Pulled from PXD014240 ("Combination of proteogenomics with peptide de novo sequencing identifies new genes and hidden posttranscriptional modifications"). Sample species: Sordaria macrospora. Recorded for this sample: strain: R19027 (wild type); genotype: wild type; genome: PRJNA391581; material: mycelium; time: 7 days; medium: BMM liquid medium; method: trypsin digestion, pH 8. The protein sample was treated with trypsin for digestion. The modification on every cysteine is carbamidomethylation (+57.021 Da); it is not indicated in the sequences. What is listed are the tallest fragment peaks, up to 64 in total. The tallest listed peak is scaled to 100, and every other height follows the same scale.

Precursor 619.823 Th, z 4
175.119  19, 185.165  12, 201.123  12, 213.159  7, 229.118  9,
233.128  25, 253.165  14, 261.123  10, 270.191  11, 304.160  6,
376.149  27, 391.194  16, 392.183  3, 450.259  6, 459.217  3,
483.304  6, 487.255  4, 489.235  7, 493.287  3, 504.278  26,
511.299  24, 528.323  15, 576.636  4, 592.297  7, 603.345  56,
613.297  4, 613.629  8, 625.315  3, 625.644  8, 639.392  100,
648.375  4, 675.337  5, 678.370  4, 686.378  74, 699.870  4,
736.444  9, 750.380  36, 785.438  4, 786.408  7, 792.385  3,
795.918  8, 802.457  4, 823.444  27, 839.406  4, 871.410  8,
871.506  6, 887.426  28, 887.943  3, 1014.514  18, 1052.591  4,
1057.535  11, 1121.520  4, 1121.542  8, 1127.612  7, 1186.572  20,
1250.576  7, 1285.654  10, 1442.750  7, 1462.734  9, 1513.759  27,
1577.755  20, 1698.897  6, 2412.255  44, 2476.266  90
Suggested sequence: LRGPSKPYDLVESFHM(+15.99)VISER
Est. probability: 99%
Modified residues: oxidation on M16 | Theoretical neutral mass: 2475.2580 Da | Intensity explained: 81% | From protein: Adenosine deaminase domain-containing protein (SMACR_07113, A0A8S8ZWW9) | Species: Sordaria macrospora | Order not fixed by the main ion series: L1-R2, G3-S5
Peak assignments:
m/z 175.119: y1
m/z 304.160: y2
m/z 391.194: y3
m/z 504.278: y4
m/z 603.345: y5
m/z 750.380: y6
m/z 887.426: y7
m/z 1121.542: y9
m/z 1250.576: y10
m/z 675.337: y11 2+
m/z 1462.734: y12
m/z 1577.755: y13
m/z 613.297: y15 3+
m/z 270.191: b2
m/z 511.299: b5
m/z 639.392: b6
m/z 736.444: b7
m/z 450.259: b8 2+
m/z 1127.612: b10
m/z 678.370: b12 2+
m/z 1442.750: b13
m/z 625.315: b16 3+
m/z 487.255: y4-NH3
m/z 686.378: y6-CH4SO
m/z 823.444: y7-CH4SO
m/z 1057.535: y9-CH4SO
m/z 1285.654: y11-CH4SO
m/z 1513.759: y13-CH4SO
m/z 253.165: b2-NH3
m/z 493.287: b5-H2O
m/z 786.408: b14-H2O 2+
m/z 483.304: a5
m/z 2476.266: precursor
m/z 185.165: int(LV-CO)
m/z 201.123: int(IS)
m/z 213.159: int(LV)
m/z 229.118: int(DL)
m/z 233.128: int(PY-CO)
m/z 261.123: int(PY)
m/z 376.149: int(PYD)
m/z 392.183: int(YDL)
m/z 489.235: int(PYDL)